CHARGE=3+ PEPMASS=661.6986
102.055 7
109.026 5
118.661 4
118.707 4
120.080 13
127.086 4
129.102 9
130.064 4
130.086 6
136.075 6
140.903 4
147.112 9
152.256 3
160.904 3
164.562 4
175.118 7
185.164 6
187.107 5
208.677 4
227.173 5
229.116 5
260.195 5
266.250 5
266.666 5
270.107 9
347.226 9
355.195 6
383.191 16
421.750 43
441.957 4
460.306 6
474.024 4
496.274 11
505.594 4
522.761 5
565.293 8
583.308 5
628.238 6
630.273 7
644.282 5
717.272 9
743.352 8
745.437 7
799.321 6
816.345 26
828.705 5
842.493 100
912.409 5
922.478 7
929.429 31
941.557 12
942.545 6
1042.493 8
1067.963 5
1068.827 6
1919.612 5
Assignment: WSEQDAVILVPGDIISIK
ID confidence: firm
Mods: none | Explained intensity: 66% | Backbone bonds with an ion: 10 of 17 | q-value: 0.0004 | Measured neutral mass: 1982.074 Da | Order not shown by the fragments: W1-A6, G12-I14
Annotation:
* 147.112 = y1
* 260.195 = y2
* 347.226 = y3
* 460.306 = y4
* 745.437 = y7
* 842.493 = y8
* 421.750 = y8++
* 941.557 = y9
* 717.272 = b6
* 816.345 = b7
* 929.429 = b8
* 129.102 = y1-H2O
* 130.086 = y1-NH3
* 628.238 = b5-H2O
* 799.321 = b7-NH3
* 912.409 = b8-NH3
* 227.173 = internal IL
* 229.116 = internal DI
* 270.107 = internal PGD
* 383.191 = internal PGDI
* 496.274 = internal PGDII
* 583.308 = internal PGDIIS
* 102.055 = immonium E

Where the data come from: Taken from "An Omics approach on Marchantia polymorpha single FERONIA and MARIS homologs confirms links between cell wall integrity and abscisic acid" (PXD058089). Sampled organism(s): Marchantia polymorpha. Conditions of this sample: run type: fraction series; material: thallus with rhizoids; pooled conditions: Tak-1, Tak-2, Mpfer-1, Mpmri-1; extract: strong cation exchange fractionation; fraction: SCX fraction 6. The proteins underwent trypsin digestion. Note that the data were acquired on Q Exactive Plus with HCD fragmentation.